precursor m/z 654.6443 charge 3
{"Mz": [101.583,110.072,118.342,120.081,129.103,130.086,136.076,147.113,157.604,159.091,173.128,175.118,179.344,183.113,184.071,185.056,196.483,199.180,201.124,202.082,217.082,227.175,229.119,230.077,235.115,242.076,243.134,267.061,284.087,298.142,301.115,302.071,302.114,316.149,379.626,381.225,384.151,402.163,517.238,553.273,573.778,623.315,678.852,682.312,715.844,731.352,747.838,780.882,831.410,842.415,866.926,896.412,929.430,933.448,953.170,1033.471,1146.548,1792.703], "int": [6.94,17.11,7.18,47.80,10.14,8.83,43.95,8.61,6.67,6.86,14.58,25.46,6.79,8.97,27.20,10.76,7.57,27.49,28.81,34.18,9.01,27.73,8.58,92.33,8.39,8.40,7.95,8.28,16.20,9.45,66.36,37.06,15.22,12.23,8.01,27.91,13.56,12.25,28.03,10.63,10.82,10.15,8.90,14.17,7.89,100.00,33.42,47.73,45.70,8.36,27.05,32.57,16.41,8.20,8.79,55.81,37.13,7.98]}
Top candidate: NDATVSEVLHDVETYNR 0.99
Formula: C82H128N24O32
Monoisotopic mass: 1960.9126 Da
Precursor error: -0.8 ppm
Matched intensity: 66%
Stretches of unproven order: N1-D2, S6-E7, D11-V12, T14-N16
Assigned peaks: 175.118 = y1 +R; 553.273 = y4 +TYN; 682.312 = y5 +E; 896.412 = y7 +DV; 1033.471 = y8 +H; 517.238 = y8++; 1146.548 = y9 +L; 573.778 = y9++; 623.315 = y10++ +V; 731.352 = y12++ +SE; 780.882 = y13++ +V; 831.410 = y14++ +T; 866.926 = y15++ +A; 230.077 = b2 +ND; 301.115 = b3 +A; 402.163 = b4 +T; 284.087 = b3-NH3; 384.151 = b4-H2O; 202.082 = a2; 173.128 = internal-TV-CO; 183.113 = internal-TV-H2O; 201.124 = internal-TV; 217.082 = internal-SE; 229.119 = internal-EV; 298.142 = internal-VSE-H2O; 316.149 = internal-VSE; 110.072 = H immonium; 136.076 = Y immonium

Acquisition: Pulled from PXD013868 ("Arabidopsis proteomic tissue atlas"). Taxonomy: Arabidopsis thaliana. The digest was prepared with trypsin. Instrument and fragmentation method: Q Exactive HF, HCD.